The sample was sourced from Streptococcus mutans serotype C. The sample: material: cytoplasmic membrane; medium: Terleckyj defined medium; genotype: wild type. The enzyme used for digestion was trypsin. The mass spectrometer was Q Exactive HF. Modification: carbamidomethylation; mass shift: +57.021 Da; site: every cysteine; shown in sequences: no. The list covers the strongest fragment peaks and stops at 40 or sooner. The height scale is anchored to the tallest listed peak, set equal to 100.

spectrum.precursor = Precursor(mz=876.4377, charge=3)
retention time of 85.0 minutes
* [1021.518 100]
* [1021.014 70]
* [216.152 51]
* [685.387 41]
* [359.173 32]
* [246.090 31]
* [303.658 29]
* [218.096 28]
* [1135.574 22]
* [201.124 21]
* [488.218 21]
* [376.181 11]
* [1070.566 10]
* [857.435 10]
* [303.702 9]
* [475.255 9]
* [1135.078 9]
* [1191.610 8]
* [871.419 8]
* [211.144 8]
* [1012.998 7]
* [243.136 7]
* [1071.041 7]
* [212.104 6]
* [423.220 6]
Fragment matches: 857.435 = y16 2+; 1021.014 = y19 2+; 1070.566 = y20 2+; 1135.078 = y21 2+; 1191.610 = y22 2+; 246.090 = b2; 359.173 = b3; 488.218 = b4; 218.096 = a2; 1021.518 = y19 2+ 13C; 1135.574 = y21 2+ 13C
Suggested sequence: NMIEVPMVGTTIPHEVRSEFGGAR - 60%